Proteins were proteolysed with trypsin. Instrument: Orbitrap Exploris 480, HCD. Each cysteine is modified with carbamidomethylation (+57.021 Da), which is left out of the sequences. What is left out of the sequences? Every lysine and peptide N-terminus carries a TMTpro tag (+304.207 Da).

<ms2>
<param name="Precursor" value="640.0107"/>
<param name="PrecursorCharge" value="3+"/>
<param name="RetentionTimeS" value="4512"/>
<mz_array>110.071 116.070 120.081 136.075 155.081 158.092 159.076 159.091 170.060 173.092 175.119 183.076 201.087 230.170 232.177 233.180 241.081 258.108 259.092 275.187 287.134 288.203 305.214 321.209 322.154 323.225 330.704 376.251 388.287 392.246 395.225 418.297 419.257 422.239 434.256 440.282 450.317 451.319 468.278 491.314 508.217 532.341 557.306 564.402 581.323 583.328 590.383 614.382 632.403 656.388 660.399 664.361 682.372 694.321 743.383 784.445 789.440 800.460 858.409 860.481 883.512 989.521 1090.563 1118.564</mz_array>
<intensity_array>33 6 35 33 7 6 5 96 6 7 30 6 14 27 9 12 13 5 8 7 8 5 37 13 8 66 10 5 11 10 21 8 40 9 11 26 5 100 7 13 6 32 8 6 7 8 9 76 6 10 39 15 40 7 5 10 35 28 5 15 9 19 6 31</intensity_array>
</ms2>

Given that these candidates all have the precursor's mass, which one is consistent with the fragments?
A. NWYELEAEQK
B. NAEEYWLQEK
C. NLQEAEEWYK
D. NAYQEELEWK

NLQEAEEWYK, option C.

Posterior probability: 99%
Annotated peaks:
y1: 451.319
immonium W: 159.091
y2: 614.382
b1: 419.257
b3: 660.399
intact tag: 305.214
b4: 789.440
immonium Y: 136.075
b2: 532.341
b7: 1118.564
y3: 800.460
b6: 989.521
b5: 860.481
internal-EA: 201.087
internal-EE-H2O: 241.081
internal-EE: 259.092
internal-EA-CO: 173.092
a7: 1090.563
a3: 632.403
internal-EA-H2O: 183.076
internal-QE: 258.108